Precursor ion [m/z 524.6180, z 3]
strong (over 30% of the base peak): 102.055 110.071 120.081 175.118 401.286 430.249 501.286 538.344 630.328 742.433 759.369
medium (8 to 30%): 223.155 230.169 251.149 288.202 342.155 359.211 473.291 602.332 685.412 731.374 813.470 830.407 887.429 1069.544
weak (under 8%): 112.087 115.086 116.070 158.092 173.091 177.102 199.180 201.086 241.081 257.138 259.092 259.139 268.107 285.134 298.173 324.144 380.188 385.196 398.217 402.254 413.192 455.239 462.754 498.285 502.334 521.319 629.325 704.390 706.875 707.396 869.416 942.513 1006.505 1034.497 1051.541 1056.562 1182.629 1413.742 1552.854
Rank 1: [+229.1629]-EAAEEAGFHILR, 0.99
Formula: C67[13C]4H111N18[15N]O21 | Error: +1.0 ppm | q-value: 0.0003
Fragment annotation: imm E (102.055), imm H (110.071), imm R-17 (112.087), imm F (120.081), y1-17 (158.092), AE-28 internal (173.091), y1 (175.118), AE internal (201.086), HI-28 internal (223.155), cleaved tag (230.169), EE-18 internal (241.081), HI internal (251.149), FH-28 internal (257.138), EE internal (259.092), FH internal (285.134), y2 (288.202), GFH internal (342.155), b1 (359.211), FHI internal (398.217), y3 (401.286), a2 (402.254), AGFH internal (413.192), b2 (430.249), GFHI internal (455.239), y8-18^2 (462.754), a3 (473.291), b3 (501.286), y4-17 (521.319), y4 (538.344), a4 (602.332), b4 (630.328), y5 (685.412), a5 (731.374), y6 (742.433), b5 (759.369), y7 (813.470), b6 (830.407), b7-18 (869.416), b7 (887.429), y8 (942.513), a8 (1006.505), b8 (1034.497)

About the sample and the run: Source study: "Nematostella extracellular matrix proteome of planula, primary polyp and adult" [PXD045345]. The origin of the sample is Nematostella vectensis. Conditions of this sample: material: decellularized mesoglea (extracellular matrix). Enzymatic digestion was performed using trypsin. Measured on Q Exactive.